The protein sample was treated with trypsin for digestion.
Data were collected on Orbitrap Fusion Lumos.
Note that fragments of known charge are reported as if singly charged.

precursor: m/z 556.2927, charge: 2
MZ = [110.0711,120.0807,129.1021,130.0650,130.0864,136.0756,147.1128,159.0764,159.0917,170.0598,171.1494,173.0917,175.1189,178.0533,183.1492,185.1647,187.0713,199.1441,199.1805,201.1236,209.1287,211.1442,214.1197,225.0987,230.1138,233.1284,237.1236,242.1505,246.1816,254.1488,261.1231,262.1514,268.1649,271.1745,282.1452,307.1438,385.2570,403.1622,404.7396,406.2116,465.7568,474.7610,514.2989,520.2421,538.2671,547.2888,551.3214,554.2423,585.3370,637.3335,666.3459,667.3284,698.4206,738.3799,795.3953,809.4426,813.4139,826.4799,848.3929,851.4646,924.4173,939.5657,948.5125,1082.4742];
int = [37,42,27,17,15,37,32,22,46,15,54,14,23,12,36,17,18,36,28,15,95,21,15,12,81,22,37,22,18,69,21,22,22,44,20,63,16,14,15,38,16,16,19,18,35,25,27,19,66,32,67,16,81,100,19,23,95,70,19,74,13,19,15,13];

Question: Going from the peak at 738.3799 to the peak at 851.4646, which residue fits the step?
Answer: The gap amounts to 113.0847; the matching residue is leucine or isoleucine (L/I) at residue mass 113.0841.

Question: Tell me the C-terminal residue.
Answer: That is arginine (R).

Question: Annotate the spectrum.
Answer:
175.1189	y1
262.1514	y2
538.2671	y4
637.3335	y5
738.3799	y6
851.4646	y7
948.5125	y8
474.7610	y8 2+
261.1231	b2
465.7568	y8-H2O 2+
233.1284	a2
547.2888	precursor-H2O 2+
120.0807	immonium F
136.0756	immonium Y

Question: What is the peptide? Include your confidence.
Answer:
1) YPLTVFESR | almost certain, 99%

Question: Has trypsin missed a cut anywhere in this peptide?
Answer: No, none.

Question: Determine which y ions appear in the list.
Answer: y1, y2, y4, y5, y6, y7 and y8.

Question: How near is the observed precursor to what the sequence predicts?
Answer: Theoretical m/z 556.2928; mass error -0.1 ppm.